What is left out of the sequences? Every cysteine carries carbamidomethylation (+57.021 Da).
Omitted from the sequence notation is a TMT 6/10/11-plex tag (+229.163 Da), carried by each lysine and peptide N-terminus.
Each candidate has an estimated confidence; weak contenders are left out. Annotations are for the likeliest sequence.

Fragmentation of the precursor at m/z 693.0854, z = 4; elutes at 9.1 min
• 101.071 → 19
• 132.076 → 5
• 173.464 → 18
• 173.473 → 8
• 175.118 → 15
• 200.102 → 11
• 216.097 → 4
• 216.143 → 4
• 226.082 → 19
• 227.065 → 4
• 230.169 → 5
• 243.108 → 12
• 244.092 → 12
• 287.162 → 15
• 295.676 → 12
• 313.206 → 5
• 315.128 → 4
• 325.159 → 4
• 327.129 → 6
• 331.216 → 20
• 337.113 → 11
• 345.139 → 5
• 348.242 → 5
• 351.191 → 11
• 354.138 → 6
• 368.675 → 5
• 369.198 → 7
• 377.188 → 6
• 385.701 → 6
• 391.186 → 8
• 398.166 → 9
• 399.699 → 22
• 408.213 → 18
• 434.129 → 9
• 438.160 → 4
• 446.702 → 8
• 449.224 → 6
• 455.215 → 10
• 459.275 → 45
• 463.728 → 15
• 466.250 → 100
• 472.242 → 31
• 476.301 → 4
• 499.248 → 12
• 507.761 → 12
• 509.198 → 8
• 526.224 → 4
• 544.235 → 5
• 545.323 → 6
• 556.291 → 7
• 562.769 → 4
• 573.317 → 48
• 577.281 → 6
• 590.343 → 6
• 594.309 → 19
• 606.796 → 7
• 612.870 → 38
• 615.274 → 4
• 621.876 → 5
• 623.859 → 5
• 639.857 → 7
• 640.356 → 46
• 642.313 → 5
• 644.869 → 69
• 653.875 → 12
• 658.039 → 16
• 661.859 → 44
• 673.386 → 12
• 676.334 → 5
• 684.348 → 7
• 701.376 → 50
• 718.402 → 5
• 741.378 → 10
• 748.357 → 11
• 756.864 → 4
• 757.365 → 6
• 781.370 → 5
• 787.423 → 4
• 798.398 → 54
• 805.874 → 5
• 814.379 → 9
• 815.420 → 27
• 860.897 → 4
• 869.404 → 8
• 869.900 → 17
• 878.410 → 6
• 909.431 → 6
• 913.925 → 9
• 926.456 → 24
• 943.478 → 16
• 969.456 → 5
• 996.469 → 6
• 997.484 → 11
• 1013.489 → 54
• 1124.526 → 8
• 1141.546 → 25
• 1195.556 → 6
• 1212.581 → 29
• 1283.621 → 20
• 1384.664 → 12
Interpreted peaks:
175.118,y1
369.198,y3
466.250,y4
594.309,y5
741.378,y6
798.398,y7
399.699,y7^2+
926.456,y8
463.728,y8^2+
1013.489,y9
1141.546,y10
1212.581,y11
606.796,y11^2+
1283.621,y12
642.313,y12^2+
1384.664,y13
756.864,y14^2+
814.379,y15^2+
878.410,y16^2+
913.925,y17^2+
331.216,b1
459.275,b2
573.317,b3
701.376,b4
815.420,b5
943.478,b6
449.224,y4-NH3
577.281,y5-NH3
781.370,y7-NH3
391.186,y7-NH3^2+
909.431,y8-NH3
455.215,y8-NH3^2+
996.469,y9-NH3
1124.526,y10-NH3
562.769,y10-NH3^2+
1195.556,y11-NH3
748.357,y14-NH3^2+
805.874,y15-NH3^2+
869.404,y16-H2O^2+
869.900,y16-NH3^2+
556.291,b3-NH3
684.348,b4-NH3
997.484,b7-NH3
545.323,a3
787.423,a5
200.102,internal QA
216.097,internal QS
243.108,internal QN
244.092,internal QD
315.128,internal AQD
327.129,internal DQT-H2O
345.139,internal DQT
101.071,imm(Q)
230.169,cleaved tag
757.365,y14^2+ iso1
Interpretation: TQNQNQAQDQTAAQSQGFQPGHR
Confidence in the match: 99%
Other possibilities: none found
Molecular formula: C110[13C]4H178N39[15N]O41; Calculated mass: 2768.3178 Da; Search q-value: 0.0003; From protein: RNB domain-containing protein (CTHT_0027950, G0S7F4); Residues: 293-315; Organism: Chaetomium thermophilum; Measured neutral mass: 2768.312 Da; Stretches of unproven order: G21-H22

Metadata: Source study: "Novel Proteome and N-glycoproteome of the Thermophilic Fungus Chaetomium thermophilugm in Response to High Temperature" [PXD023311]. The analysed material came from Thermochaetoides thermophila. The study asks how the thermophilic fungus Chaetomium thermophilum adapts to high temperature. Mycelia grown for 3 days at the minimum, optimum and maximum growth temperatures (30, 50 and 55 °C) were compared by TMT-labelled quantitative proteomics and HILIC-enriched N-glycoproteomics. Sample details: strain: CGMCC 3.17990; material: mycelium; medium: CCM medium; time: 3 days growth; temperature: 30, 50 and 55 °C mixed in one TMT set; fraction: 12. The digesting enzyme was trypsin. Instrument: Q Exactive Plus; fragmentation: HCD.